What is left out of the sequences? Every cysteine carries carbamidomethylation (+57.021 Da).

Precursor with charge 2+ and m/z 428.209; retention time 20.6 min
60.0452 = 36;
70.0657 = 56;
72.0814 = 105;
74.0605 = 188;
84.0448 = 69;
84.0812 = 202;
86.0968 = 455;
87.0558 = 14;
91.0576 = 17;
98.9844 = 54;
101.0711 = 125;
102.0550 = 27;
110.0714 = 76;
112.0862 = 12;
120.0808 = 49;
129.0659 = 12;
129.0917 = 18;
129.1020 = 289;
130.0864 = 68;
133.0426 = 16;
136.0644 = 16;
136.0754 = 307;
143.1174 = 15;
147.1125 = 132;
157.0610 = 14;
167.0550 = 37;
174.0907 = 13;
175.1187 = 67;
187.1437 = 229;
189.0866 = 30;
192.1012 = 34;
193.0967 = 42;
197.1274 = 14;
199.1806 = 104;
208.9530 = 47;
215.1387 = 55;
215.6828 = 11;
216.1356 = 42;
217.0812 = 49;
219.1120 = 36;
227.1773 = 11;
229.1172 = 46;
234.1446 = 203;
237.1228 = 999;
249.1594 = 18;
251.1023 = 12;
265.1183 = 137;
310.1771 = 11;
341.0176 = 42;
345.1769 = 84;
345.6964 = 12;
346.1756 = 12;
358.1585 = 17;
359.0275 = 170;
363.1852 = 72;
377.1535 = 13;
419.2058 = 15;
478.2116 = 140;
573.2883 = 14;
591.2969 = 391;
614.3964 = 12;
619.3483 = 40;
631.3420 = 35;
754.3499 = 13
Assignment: TYLDESK
Match probability: 0.99
Next best: none found
Modified residues: none
Matched intensity: 71%
Cleavages seen: 6 of 6
Measured neutral mass: 854.403 Da
Stretches of unproven order: none
Annotated peaks:
- Imm-S, 60.0452
- a1, 74.0605
- Imm-E-H2O, 84.0448
- Imm-K-NH3, 84.0812
- Imm-L/I, 86.0968
- Imm-E, 102.0550
- y1-H2O, 129.1020
- y1-NH3, 130.0864
- Imm-Y, 136.0754
- y1, 147.1125
- int ES-CO, 189.0866
- y2-H2O, 216.1356
- int ES, 217.0812
- int LD, 229.1172
- y2, 234.1446
- a2, 237.1228
- b2, 265.1183
- y3-H2O, 345.1769
- int LDE, 358.1585
- y3, 363.1852
- parent-H2O^2, 419.2058
- y4, 478.2116
- y5-H2O, 573.2883
- y5, 591.2969
- y6, 754.3499

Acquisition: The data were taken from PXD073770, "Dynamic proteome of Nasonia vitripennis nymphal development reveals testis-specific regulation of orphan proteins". The analysed material came from Nasonia vitripennis. Protease used: trypsin. Note that the instrument was Q Exactive HF.